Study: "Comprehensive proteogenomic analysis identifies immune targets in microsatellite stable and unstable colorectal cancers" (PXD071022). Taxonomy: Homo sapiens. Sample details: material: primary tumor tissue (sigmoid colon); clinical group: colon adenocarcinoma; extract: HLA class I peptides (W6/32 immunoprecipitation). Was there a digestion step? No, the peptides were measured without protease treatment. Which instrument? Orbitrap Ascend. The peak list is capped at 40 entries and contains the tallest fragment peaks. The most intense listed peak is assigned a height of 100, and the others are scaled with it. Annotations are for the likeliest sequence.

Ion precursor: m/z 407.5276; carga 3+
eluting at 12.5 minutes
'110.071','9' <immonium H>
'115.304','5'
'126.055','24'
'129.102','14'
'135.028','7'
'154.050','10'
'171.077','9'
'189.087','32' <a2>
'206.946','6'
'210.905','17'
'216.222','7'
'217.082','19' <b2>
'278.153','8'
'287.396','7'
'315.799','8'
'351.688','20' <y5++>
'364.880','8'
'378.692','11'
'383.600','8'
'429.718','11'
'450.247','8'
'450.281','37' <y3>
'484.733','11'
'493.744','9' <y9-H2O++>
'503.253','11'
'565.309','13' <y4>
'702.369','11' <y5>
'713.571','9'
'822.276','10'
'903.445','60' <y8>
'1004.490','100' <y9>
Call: SETGGSHDKRF
Chance of being right: 99%
Modified residues: none
Elemental formula: C50H77N17O19
Theoretical neutral mass: 1219.5582 Da
Error: +2.3 ppm
Intensity explained: 60%
Residues whose order the peaks leave open: S1-E2, G4-S6, K9-F11